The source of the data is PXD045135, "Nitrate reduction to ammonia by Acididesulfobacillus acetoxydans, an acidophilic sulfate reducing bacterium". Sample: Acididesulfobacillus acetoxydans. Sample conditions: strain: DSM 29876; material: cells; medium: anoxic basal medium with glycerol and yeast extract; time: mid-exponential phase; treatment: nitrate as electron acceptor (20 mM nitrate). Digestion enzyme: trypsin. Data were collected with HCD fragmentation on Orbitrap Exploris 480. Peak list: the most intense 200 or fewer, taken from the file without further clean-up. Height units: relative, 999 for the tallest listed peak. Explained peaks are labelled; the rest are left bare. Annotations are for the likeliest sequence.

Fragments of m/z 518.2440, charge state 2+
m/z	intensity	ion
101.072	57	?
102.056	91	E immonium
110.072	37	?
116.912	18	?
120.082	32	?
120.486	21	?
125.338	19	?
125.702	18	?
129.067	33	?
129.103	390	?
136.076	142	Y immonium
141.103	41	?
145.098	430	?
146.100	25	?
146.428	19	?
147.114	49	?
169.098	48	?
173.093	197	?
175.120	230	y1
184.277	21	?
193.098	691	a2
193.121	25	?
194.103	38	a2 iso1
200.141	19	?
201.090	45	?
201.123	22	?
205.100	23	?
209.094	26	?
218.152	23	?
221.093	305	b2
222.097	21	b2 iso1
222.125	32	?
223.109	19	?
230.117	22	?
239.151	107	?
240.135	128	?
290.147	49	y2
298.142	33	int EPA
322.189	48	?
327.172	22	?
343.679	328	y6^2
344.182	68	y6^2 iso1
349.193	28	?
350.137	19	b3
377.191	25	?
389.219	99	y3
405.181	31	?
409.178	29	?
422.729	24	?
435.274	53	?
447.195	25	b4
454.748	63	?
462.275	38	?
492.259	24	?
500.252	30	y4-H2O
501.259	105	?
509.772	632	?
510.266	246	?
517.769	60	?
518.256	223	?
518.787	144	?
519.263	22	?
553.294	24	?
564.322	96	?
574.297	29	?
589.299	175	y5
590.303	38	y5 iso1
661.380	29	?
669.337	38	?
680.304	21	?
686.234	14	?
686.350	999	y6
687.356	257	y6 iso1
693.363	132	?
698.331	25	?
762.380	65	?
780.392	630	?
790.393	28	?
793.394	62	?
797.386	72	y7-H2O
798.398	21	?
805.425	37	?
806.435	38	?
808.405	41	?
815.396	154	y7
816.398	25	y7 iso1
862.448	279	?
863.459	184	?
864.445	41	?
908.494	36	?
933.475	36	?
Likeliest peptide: GYEPAEVDR
Estimated confidence: 99%
Precursor mass error: +6.3 ppm
Protein match: DivIVA family (DEACI_0171, A0A8S0X6X7)
Protein positions: 19-27
Protein's organism: Acididesulfobacillus acetoxydans
Observed mass: 1034.473 Da
Likely co-fragmented peptide: TAGGSAQLMAK [z=2] - y1 147.114, b2 173.093, y2 218.152, b3 230.117, y3 349.193, y4 462.275, y8 805.425, y9 862.448